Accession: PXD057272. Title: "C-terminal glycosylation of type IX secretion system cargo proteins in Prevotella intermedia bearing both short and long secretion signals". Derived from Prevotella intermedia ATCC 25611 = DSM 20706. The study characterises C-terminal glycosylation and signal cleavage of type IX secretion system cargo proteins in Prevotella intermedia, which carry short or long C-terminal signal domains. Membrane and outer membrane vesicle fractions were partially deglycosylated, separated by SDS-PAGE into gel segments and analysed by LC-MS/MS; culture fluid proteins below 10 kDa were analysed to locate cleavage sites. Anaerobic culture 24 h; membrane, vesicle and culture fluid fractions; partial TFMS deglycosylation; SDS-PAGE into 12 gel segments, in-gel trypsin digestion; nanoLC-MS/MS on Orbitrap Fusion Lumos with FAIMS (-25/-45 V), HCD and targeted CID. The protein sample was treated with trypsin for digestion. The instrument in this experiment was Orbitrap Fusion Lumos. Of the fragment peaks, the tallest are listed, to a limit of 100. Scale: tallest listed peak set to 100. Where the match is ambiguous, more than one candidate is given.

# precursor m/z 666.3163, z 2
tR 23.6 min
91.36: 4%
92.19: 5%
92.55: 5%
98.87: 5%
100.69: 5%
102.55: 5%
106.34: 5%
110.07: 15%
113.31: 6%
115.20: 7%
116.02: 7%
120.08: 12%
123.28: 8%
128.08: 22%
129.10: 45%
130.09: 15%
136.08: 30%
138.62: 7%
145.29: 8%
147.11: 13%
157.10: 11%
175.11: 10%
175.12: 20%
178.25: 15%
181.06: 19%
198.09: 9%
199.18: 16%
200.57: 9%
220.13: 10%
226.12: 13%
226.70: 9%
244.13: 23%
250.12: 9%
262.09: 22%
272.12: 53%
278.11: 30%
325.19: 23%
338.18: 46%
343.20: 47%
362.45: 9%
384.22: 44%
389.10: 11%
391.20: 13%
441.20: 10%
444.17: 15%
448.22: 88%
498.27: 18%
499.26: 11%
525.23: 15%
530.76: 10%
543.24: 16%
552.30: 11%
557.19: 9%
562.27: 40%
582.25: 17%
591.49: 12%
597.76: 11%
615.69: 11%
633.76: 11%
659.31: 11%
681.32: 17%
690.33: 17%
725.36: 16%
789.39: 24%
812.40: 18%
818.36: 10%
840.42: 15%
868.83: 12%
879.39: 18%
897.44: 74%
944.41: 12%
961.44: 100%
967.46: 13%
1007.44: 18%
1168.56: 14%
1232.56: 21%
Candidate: VN(deam)GVGDVQNPGM(ox)K
Match confidence: 0.55
Other possibilities: VN(deam)GVGDVQNP(ox)GMK (confidence 0.45)
Source protein: Hydrophobe/amphiphile efflux-1 family RND transporter (CTM53_02850, A0AAJ3RR09) | Location: 170-182 | Protein's organism: Prevotella intermedia
Annotation under the best match: y1-18 = 129.10 | y1-17 = 130.09 | y1 = 147.11 | a3 = 244.13 | b3 = 272.12 | y4-64 = 384.22 | y4 = 448.22 | y5-64 = 498.27 | b6-18 = 525.23 | y10^2 = 530.76 | b6 = 543.24 | y5 = 562.27 | y6 = 690.33 | y7 = 789.39 | y8-64 = 840.42 | y9-64 = 897.44 | y9-17 = 944.41 | y9 = 961.44 | y12-64 = 1168.56 | y12 = 1232.56